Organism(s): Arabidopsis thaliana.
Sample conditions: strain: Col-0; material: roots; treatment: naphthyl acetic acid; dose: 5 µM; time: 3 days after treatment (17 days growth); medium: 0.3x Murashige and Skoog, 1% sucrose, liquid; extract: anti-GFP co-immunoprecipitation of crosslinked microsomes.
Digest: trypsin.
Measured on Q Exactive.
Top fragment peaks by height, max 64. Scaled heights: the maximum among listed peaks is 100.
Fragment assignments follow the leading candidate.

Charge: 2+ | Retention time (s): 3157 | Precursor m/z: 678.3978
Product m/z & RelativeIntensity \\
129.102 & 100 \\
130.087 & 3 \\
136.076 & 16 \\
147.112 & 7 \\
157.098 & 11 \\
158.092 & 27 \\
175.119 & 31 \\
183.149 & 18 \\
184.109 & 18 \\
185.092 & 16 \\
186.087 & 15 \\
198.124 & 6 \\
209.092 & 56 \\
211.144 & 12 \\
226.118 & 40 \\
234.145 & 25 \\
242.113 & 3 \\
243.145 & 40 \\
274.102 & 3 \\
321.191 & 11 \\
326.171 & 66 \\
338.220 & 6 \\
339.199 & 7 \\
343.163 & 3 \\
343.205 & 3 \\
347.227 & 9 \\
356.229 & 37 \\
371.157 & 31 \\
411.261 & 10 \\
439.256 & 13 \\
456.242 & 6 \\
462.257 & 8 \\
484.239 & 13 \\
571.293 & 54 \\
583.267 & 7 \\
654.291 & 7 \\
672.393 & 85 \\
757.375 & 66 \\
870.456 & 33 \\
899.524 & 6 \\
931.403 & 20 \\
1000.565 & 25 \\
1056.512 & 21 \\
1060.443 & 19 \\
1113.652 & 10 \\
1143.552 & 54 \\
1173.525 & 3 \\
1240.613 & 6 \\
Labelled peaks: 129.10 [y1-18], 130.09 [y1-17], 147.11 [y1], 226.12 [b2-17], 234.15 [y2], 243.15 [b2], 326.17 [internal PLD], 338.22 [b3-18], 339.20 [b3-17], 347.23 [y3], 356.23 [b3], 439.26 [b9-17(2+)], 462.26 [y4], 672.39 [y6], 899.52 [y9], 1000.57 [y10], 1113.65 [y11]
Match: NKLTGGIPLDISK (99%)
PTMs: none
Chemical formula: C60H106N16O19
Share of listed intensity explained: 45%
Backbone bonds with an ion: 8 of 12
Stretches of unproven order: N1-K2, G5-I7, P8-L9
Further peaks fit a co-eluting peptide: IPSGELWGGNPAR (2+), giving 175.12 [y1], 211.14 [b2], 484.24 [b5], 571.29 [y6], 757.38 [y7], 870.46 [y8], 1143.55 [y11], 1240.61 [y12]